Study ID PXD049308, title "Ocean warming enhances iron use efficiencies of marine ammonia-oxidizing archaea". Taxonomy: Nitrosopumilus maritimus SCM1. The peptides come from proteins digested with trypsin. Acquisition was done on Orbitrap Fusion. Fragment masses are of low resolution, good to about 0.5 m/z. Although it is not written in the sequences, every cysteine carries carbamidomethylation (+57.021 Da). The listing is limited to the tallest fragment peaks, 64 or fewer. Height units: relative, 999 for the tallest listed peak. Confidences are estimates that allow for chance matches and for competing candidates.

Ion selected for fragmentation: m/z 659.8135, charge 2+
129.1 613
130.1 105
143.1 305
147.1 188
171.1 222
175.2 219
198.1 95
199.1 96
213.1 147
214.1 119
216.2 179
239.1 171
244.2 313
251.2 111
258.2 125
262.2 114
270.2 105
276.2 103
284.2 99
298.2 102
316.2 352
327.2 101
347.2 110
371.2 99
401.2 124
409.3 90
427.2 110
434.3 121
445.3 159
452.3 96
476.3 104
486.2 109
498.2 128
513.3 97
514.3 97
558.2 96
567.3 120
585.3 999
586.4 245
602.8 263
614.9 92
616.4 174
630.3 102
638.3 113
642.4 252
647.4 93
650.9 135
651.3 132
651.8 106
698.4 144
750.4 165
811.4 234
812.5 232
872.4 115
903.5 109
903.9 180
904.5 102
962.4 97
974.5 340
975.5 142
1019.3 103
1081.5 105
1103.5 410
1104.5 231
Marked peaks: [(147.1, "y1 +K"), (276.2, "y2 +E"), (811.4, "y7"), (974.5, "y8 +Y"), (1103.5, "y9 +E"), (616.4, "y10++ +K"), (216.2, "b2 +SK"), (129.1, "y1-H2O"), (258.2, "y2-H2O"), (198.1, "b2-H2O"), (199.1, "b2-NH3"), (327.2, "b3-H2O"), (567.3, "a5"), (650.9, "p-H2O++"), (975.5, "y8 M+1"), (1104.5, "y9 M+1")]
Best match: SKEYSAETFEK
Certainty: 99%
Modified residues: none
Elemental formula: C58H87N13O22
Theoretical neutral mass: 1317.6089 Da
Precursor error: +2.7 ppm
Intensity explained: 30%
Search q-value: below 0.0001
Residues whose order the peaks leave open: S5-F9